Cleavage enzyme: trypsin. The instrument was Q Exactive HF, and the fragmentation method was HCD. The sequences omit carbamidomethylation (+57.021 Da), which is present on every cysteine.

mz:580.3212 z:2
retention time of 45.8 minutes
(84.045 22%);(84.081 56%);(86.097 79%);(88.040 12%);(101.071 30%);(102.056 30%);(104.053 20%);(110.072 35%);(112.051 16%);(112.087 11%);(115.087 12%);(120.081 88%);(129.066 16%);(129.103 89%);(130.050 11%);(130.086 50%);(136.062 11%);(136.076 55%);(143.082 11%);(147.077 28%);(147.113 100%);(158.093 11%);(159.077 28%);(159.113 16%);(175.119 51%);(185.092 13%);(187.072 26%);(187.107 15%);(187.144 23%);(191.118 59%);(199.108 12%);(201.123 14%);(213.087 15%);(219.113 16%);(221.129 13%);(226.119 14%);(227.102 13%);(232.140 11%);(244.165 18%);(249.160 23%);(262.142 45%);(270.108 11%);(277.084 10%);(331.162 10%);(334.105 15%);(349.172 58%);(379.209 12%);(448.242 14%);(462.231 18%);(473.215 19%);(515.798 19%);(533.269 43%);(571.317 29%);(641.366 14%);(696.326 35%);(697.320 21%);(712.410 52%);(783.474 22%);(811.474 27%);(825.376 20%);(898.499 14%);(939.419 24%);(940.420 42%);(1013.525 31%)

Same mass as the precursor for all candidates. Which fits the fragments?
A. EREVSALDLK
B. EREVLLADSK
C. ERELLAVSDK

C - ERELLAVSDK. Compare the matched b and y ions: 3 for A, 5 for B and 10 for C.

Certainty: 0.99
Peak annotations:
- imm(E-H2O), 84.045
- imm(K-NH3), 84.081
- imm(L/I), 86.097
- imm(D), 88.040
- a1+, 102.056
- imm(R-NH3), 112.087
- y1-H2O+, 129.103
- y1-NH3+, 130.086
- y1+, 147.113
- y2+, 262.142
- y3-H2O+, 331.162
- y3+, 349.172
- y4+, 448.242
- y9++, 515.798
- precursor-H2O++, 571.317
- b5+, 641.366
- b6+, 712.410
- a7+, 783.474
- b7+, 811.474
- b8+, 898.499
- b9+, 1013.525